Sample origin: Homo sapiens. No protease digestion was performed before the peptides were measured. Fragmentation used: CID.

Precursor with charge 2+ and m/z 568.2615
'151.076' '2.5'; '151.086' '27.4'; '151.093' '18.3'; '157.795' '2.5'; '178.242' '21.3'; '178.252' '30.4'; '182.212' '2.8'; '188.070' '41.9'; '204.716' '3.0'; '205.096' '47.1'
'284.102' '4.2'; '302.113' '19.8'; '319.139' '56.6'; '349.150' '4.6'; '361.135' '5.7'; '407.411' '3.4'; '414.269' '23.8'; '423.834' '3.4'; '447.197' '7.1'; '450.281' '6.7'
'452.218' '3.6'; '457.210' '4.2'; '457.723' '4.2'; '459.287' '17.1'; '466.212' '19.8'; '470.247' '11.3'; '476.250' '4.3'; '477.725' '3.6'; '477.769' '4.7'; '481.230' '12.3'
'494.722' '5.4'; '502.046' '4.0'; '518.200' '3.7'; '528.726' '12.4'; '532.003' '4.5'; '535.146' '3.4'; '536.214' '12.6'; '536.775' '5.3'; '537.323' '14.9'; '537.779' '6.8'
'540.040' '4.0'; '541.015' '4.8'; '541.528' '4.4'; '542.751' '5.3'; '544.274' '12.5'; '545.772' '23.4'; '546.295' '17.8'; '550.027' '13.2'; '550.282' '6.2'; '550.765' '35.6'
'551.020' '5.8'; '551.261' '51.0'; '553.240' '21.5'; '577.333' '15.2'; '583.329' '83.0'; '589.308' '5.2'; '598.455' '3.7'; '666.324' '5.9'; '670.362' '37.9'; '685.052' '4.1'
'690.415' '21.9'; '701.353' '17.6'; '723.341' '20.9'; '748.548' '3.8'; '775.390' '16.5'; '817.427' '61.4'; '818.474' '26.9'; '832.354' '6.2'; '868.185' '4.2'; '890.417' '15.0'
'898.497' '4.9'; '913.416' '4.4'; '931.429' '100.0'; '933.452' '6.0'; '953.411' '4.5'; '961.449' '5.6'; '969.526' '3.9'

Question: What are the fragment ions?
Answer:
205.096,y1
589.308,y4
775.390,y5
890.417,y6
961.449,y7
481.230,y7^2
361.135,b4
832.354,b7
931.429,b8
466.212,b8^2
913.416,b8-H2O
457.210,b8-H2O^2

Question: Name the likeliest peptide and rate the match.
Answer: SSADWREVW (99%)
Apparently also in the isolation window: RANQISFNW [z=2] - y2 319.139, b4 470.247, y4 553.240, b5 583.329, y5 666.324, b6 670.362, b7 817.427